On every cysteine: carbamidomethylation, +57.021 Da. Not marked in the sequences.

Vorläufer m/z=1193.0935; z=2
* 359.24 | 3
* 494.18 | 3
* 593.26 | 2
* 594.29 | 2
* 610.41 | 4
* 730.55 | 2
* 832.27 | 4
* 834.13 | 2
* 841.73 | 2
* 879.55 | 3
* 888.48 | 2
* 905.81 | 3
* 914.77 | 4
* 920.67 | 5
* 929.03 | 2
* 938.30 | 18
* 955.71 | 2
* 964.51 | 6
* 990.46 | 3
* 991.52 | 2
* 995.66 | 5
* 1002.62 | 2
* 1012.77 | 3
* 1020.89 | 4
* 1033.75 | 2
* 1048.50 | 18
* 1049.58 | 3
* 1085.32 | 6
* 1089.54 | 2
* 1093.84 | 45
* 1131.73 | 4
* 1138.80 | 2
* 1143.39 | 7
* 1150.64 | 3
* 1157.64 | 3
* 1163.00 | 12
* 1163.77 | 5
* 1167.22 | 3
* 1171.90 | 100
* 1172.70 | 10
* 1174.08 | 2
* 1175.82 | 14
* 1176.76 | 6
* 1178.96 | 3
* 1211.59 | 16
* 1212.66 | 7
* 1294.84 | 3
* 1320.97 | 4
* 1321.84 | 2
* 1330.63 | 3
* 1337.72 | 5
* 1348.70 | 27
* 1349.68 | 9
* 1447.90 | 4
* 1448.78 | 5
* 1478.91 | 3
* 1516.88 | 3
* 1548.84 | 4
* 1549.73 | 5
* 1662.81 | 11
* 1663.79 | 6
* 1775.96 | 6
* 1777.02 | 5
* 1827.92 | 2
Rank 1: [Carbamyl]-GVPVDVINTVHYGTCNGAEVLK - 0.80 / another sequence or form - 0.20
Measured neutral mass: 2384.172 Da
Peak identities: y20²⁺ 1093.84 | y12 1348.70 | y10 1048.50 | y17²⁺ 938.30 | y11 1211.59 | y15 1662.81 | y12 M+1 1349.68 | y11 M+1 1212.66 | y15 M+1 1663.79 | y16 1775.96 | b12 1337.72 | y18²⁺ 995.66 | y16 M+1 1777.02 | y14 M+1 1549.73 | y14 1548.84 | b6 610.41 | y10 M+1 1049.58 | b11-NH3 1157.64 | y3 359.24 | y12-H2O 1330.63 | y7 730.55 | y9 991.52 | b6-NH3 593.26 | y16²⁺ 888.48

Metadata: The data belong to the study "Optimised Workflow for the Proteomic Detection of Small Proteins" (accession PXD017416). organism=Bacillus subtilis subsp. subtilis str. 168. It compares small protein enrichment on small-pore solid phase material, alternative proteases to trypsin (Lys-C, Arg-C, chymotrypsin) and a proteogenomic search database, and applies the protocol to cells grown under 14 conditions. The sample: strain: 168 trp+; material: cells; extract: Lys-C digest; method: LTQ Orbitrap Elite, CID. Protease for the digest: trypsin. These are CID spectra. The fragment scans are low resolution (about ±0.5 m/z).